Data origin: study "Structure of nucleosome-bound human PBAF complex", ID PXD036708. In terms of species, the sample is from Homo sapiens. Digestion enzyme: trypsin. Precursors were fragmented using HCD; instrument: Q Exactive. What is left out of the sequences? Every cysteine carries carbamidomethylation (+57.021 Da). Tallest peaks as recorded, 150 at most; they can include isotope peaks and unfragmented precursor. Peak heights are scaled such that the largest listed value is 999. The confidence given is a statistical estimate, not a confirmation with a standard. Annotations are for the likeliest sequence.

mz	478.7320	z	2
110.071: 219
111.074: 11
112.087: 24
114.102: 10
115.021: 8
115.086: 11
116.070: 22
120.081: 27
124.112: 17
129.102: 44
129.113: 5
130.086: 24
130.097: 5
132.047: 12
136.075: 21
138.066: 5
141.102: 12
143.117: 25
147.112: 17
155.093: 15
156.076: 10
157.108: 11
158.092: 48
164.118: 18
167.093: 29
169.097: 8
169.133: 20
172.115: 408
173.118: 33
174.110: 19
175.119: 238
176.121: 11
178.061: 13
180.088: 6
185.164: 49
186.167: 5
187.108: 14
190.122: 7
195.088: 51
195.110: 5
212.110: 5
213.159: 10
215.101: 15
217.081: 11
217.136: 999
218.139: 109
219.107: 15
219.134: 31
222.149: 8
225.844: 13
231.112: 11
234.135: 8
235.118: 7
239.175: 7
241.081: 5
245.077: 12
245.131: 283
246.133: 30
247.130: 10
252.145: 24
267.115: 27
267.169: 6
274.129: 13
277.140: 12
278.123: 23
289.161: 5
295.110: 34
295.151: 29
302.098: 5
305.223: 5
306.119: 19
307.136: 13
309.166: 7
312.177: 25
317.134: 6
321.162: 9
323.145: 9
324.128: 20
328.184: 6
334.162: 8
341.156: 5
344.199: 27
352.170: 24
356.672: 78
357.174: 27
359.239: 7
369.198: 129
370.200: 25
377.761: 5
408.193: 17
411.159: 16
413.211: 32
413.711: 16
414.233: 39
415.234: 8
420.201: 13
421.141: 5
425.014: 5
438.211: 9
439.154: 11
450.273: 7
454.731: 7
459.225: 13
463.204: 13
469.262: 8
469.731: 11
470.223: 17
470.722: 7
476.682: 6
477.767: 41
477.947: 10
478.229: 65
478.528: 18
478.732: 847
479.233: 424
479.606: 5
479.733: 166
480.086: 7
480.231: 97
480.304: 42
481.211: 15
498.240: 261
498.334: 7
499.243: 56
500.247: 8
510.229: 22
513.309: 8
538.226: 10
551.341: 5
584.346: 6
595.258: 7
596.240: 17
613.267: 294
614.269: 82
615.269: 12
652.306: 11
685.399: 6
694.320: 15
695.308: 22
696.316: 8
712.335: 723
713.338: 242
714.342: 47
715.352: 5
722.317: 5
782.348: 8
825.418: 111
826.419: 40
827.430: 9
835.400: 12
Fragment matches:
110.071 → imm H
111.074 → imm H isotope
112.087 → imm R-NH3
129.113 → imm R
157.108 → y_1-H2O
158.092 → y_1-NH3
167.093 → internal GH-CO
175.119 → y_1
176.121 → y_1 isotope
185.164 → internal IV-CO
186.167 → internal IV-CO isotope
187.108 → internal VD-CO
195.088 → internal GH
213.159 → internal IV
215.101 → internal VD
217.081 → internal DE-CO
217.136 → a_2
218.139 → a_2 isotope
245.077 → internal DE
245.131 → b_2
246.133 → b_2 isotope
295.151 → y_2-NH3
302.098 → internal DEG
306.119 → internal EGH-H2O
307.136 → y_5²⁺
312.177 → y_2
324.128 → internal EGH
328.184 → internal IVD
344.199 → b_3
352.170 → y_3-NH3
356.672 → y_6²⁺
357.174 → y_6²⁺ isotope
369.198 → y_3
370.200 → y_3 isotope
413.211 → y_7²⁺
413.711 → y_7²⁺ isotope
439.154 → internal DEGH
459.225 → b_4
469.731 → p-H2O²⁺
470.223 → p-NH3²⁺
470.722 → p-NH3²⁺ isotope
478.732 → p²⁺
479.233 → p²⁺ isotope
479.733 → p²⁺ 2nd isotope
480.231 → y_4-H2O
481.211 → y_4-NH3
498.240 → y_4
499.243 → y_4 isotope
500.247 → y_4 2nd isotope
595.258 → y_5-H2O
596.240 → y_5-NH3
613.267 → y_5
614.269 → y_5 isotope
615.269 → y_5 2nd isotope
694.320 → y_6-H2O
695.308 → y_6-NH3
696.316 → y_6-NH3 isotope
712.335 → y_6
713.338 → y_6 isotope
714.342 → y_6 2nd isotope
782.348 → b_7
825.418 → y_7
826.419 → y_7 isotope
Assignment: MIVDEGHR, probability 99%
Chemical formula: C39H65N13O13S
Calculated mass: 955.4546 Da
Explained intensity: 80%
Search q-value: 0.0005
Termini: one end was not made by the enzyme
Stretches of unproven order: none